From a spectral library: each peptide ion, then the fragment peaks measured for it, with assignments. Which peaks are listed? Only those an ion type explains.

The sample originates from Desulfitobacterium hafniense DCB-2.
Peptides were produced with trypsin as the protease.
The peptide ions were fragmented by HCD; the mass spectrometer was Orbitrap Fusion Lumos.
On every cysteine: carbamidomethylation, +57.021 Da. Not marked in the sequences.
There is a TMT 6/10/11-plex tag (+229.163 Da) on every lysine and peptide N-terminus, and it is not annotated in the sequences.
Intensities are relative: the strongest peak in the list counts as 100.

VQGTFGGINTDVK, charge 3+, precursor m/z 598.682
```
120.082; 24 "imm F"
188.105; 4 "internal NT-CO"
198.089; 3 "internal NT-H2O"
199.073; 4 "internal TD-H2O"
200.141; 2 "internal IN-CO"
205.099; 3 "internal FG"
216.100; 10 "internal NT"
217.084; 3 "internal TD"
228.137; 4 "internal IN"
230.172; 28 "cleaved tag"
262.121; 4 "internal FGG"
301.247; 9 "a1"
313.117; 4 "internal NTD-H2O"
329.242; 17 "b1"
331.128; 3 "internal NTD"
376.280; 70 "y1"
394.233; 4 "y5-H2O^2"
394.726; 2 "y5-NH3^2"
429.307; 2 "a2"
457.302; 16 "b2"
475.349; 68 "y2"
514.324; 15 "b3"
587.378; 13 "a4"
590.377; 39 "y3"
615.373; 45 "b4"
673.415; 3 "y4-H2O"
691.426; 22 "y4"
734.448; 9 "a5"
744.432; 3 "b5-H2O"
762.443; 17 "b5"
787.459; 10 "y5-H2O"
788.446; 14 "y5-NH3"
805.470; 22 "y5"
819.465; 30 "b6"
848.491; 12 "a7"
858.476; 3 "b7-H2O"
876.486; 100 "b7"
961.577; 11 "a8"
989.572; 12 "b8"
1103.616; 3 "b9"
1104.618; 3 "b9 iso1"
```
Confidence: confident

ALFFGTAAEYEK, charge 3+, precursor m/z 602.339
```
102.056; 7 "imm E"
115.087; 4 "internal AA-CO"
120.082; 54 "imm F"
136.077; 42 "imm Y"
143.083; 5 "internal AA"
155.083; 4 "internal TA-H2O"
173.093; 9 "internal TA"
201.088; 15 "internal AE"
230.172; 36 "cleaved tag"
273.214; 5 "a1"
301.210; 16 "b1"
376.279; 70 "y1"
386.298; 6 "a2"
414.295; 36 "b2"
487.313; 8 "y2-H2O"
505.322; 62 "y2"
533.369; 8 "a3"
561.364; 100 "b3"
668.387; 66 "y3"
680.438; 7 "a4"
708.433; 33 "b4"
765.455; 47 "b5"
779.418; 5 "y4-H2O"
797.429; 28 "y4"
838.506; 11 "a6"
848.492; 44 "b6-H2O"
866.504; 25 "b6"
868.468; 18 "y5"
919.534; 4 "b7-H2O"
937.540; 6 "b7"
939.509; 5 "y6"
1008.578; 11 "b8"
1137.622; 8 "b9"
1138.627; 9 "b9 iso1"
```
Confidence: confident

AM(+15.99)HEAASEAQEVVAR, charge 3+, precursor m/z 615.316
```
102.056; 23 "imm E"
110.072; 38 "imm H"
175.120; 48 "y1"
183.078; 9 "internal EA-H2O"
199.073; 10 "internal SE-H2O"
200.105; 9 "internal AQ"
201.089; 16 "internal EA"
217.084; 12 "internal SE"
229.131; 13 "y2-NH3"
230.172; 13 "cleaved tag"
246.158; 9 "y2"
288.121; 8 "internal ASE"
293.157; 66 "b3^2"
301.210; 14 "b1"
328.200; 10 "y3-NH3"
329.148; 20 "internal EAQ"
345.226; 9 "y3"
357.679; 100 "b4^2"
384.248; 33 "b2-CH4SO"
393.198; 60 "b5^2"
428.717; 22 "b6^2"
444.296; 38 "y4"
448.247; 36 "b2"
463.228; 21 "b7-H2O^2"
472.232; 14 "b7^2"
521.308; 34 "b3-CH4SO"
557.313; 16 "a3"
573.340; 33 "y5"
585.307; 59 "b3"
650.351; 10 "b4-CH4SO"
684.374; 18 "y6-NH3"
701.399; 48 "y6"
714.349; 11 "b4"
721.390; 12 "b5-CH4SO"
772.437; 67 "y7"
792.424; 12 "b6-CH4SO"
883.466; 10 "y8-H2O"
901.481; 31 "y8"
988.511; 66 "y9"
1059.552; 58 "y10"
1130.587; 37 "y11"
1131.589; 44 "y11 iso1"
1259.628; 11 "y12"
```
Confidence: confident